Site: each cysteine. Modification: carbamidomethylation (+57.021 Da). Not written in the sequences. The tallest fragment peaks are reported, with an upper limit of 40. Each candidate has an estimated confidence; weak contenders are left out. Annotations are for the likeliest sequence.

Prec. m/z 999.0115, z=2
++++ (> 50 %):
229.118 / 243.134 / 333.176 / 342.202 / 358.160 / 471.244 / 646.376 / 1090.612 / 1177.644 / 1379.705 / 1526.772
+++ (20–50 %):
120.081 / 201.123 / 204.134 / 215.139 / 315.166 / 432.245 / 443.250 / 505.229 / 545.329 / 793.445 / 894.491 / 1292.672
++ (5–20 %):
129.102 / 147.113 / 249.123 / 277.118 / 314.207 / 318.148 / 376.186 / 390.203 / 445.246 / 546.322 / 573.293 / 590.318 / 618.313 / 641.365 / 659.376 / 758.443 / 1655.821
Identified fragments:
| m/z | ion |
|---|---|
| 147.113 | y1+ |
| 204.134 | y2+ |
| 333.176 | y3+ |
| 432.245 | y4+ |
| 545.329 | y5+ |
| 646.376 | y6+ |
| 793.445 | y7+ |
| 894.491 | y8+ |
| 1090.612 | y10+ |
| 1177.644 | y11+ |
| 1292.672 | y12+ |
| 1379.705 | y13+ |
| 1526.772 | y14+ |
| 1655.821 | y15+ |
| 229.118 | b2+ |
| 342.202 | b3+ |
| 471.244 | b4+ |
| 618.313 | b5+ |
| 129.102 | y1-H2O+ |
| 315.166 | y3-H2O+ |
| 201.123 | a2+ |
| 314.207 | a3+ |
| 443.250 | a4+ |
| 590.318 | a5+ |
| 215.139 | int. TL |
| 243.134 | int. LE |
| 249.123 | int. TF |
| 277.118 | int. EF |
| 358.160 | int. DLE |
| 390.203 | int. LEF |
| 445.246 | int. PVTF |
| 505.229 | int. DLEF |
| 659.376 | int. PVTFTL |
| 120.081 | imm(F) |
Matches: {"LDLEFSDSPVTFTLVEGK": "99%"}
Molecular formula: C91H141N19O31
Monoisotopic mass: 1996.0041 Da
Mass error: +2.2 ppm
Matched intensity: 94%
Cleavages seen: 15 of 17
Species: Aedes aegypti
Precursor neutral mass: 1996.008 Da

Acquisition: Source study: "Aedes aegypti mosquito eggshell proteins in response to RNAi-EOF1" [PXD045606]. Species: Aedes aegypti aegypti. Sample details: material: eggshell from mature ovarian follicles; extract: 6 M guanidine hydrochloride extraction, gel band; time: 4 days after blood meal. Proteolytic enzyme: trypsin. Instrument: Q Exactive Plus.